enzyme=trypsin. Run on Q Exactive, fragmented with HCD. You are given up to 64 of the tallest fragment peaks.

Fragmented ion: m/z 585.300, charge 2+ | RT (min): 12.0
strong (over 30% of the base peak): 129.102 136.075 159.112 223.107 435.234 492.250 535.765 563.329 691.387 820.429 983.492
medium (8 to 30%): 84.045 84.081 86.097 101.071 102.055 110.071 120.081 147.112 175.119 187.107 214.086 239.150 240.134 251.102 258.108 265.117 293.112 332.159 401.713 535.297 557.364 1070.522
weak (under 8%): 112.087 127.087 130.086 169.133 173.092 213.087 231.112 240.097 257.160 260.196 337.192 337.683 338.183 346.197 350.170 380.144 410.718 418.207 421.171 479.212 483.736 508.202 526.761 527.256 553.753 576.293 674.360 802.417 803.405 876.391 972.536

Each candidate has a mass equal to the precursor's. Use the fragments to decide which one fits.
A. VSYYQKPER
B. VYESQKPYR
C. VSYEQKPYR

C. Matched b and y fragment ions: 9 for A, 9 for B and 15 for C.

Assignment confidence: 99%
Peak labels: imm. Y = 136.075; y3 = 435.234; y8++ = 535.765; y5 = 691.387; y6 = 820.429; y7++ = 492.250; internal SY-CO = 223.107; y7 = 983.492; y4 = 563.329; a2 = 159.112; y1 = 175.119; b2 = 187.107; imm. K-NH3 = 84.081; y8 = 1070.522; y6-H2O++ = 401.713; internal SY = 251.102; b3-H2O = 332.159; internal YE = 293.112; internal YE-CO = 265.117; imm. Q = 101.071; internal EQ = 258.108; imm. E = 102.055; imm. E-H2O = 84.045; internal SYE = 380.144; y2 = 338.183; y5-NH3++ = 337.683; parent-H2O++ = 576.293; y8-H2O++ = 526.761; y5-NH3 = 674.360; y8-NH3++ = 527.256; b4 = 479.212; y6++ = 410.718; y7-NH3++ = 483.736; y6-H2O = 802.417; internal YEQ = 421.171; y3-NH3 = 418.207; internal QK = 257.160; y5++ = 346.197; internal EQ-H2O = 240.097; y6-NH3 = 803.405; imm. R-NH3 = 112.087; internal SYEQ = 508.202; b3 = 350.170